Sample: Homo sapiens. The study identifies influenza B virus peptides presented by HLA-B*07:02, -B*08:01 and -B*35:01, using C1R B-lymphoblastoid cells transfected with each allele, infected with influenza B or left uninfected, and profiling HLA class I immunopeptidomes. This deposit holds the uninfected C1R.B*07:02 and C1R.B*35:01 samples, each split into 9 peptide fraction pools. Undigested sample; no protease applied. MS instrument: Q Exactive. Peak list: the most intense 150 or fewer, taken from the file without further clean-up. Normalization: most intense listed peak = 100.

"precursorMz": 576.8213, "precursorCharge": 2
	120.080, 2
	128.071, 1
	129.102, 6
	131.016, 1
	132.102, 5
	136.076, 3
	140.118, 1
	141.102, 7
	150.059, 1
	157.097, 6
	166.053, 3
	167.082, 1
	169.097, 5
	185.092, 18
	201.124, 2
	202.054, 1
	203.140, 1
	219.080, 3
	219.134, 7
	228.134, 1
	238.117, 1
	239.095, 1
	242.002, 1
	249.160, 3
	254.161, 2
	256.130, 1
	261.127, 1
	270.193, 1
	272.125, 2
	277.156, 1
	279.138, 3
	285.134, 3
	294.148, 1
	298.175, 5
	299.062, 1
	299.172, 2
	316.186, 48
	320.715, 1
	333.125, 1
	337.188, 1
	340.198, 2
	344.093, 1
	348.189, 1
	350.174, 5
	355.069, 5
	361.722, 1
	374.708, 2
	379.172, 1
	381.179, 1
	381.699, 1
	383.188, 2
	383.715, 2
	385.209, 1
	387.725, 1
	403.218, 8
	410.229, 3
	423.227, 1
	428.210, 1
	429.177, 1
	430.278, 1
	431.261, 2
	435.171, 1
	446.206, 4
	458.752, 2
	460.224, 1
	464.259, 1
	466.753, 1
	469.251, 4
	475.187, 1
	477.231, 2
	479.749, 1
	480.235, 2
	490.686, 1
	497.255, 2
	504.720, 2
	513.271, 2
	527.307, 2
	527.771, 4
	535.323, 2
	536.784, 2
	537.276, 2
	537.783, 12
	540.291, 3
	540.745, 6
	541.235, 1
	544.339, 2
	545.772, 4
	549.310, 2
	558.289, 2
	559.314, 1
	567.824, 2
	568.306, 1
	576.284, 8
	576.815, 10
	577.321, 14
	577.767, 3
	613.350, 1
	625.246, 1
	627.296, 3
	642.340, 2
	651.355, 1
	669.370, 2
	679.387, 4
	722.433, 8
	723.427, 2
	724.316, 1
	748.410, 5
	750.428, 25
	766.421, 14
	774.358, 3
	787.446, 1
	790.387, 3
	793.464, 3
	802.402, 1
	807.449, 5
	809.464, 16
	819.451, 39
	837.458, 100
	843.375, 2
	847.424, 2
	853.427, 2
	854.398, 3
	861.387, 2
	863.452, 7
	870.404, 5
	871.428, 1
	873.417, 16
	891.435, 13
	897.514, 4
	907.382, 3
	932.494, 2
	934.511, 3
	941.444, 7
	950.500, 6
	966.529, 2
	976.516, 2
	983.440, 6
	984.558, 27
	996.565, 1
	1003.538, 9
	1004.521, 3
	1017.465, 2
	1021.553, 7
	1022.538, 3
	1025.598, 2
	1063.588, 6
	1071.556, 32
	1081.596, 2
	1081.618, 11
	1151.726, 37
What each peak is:
  132.102 y1 +L
  219.134 y2 +S
  316.186 y3 +P
  403.218 y4 +S
  613.350 y6 +PL
  897.514 y9 +GRA
  984.558 y10 +S
  1081.596 y11 +P
  169.097 b2 +AP
  256.130 b3 +S
  469.251 b5 +GR
  540.291 b6 +A
  750.428 b8 +PL
  837.458 b9 +S
  934.511 b10 +P
  1021.553 b11 +S
  201.124 y2-H2O
  298.175 y3-H2O
  385.209 y4-H2O
  966.529 y10-H2O
  1063.588 y11-H2O
  238.117 b3-H2O
  819.451 b9-H2O
  410.229 b9-H2O++
  458.752 b10-H2O++
  1003.538 b11-H2O
  1004.521 b11-NH3
  141.102 a2
  228.134 a3
  722.433 a8
  809.464 a9
  567.824 precursor-H2O++
  568.306 precursor-NH3++
  157.097 int PS-CO
  167.082 int PS-H2O
  185.092 int PS
  272.125 int SPS
Leading candidate: APSGRAPLSPSL
Conf.: firm
Chemical formula: C50H85N15O16
Calculated mass: 1151.6299 Da
Share of listed intensity explained: 49%
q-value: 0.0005
Source protein: F-box only protein 42 (FBXO42, Q6P3S6)
Measured neutral mass: 1151.628 Da
Order taken from the database: G4-R5, P7-L8
Apparently also in the isolation window: HFDNLFSKM[Oxidation] (2+), giving y1 166.053, b2 285.134, y2 294.148, y3 381.179, b6 774.358, b7 861.387, y7 870.404, y8 1017.465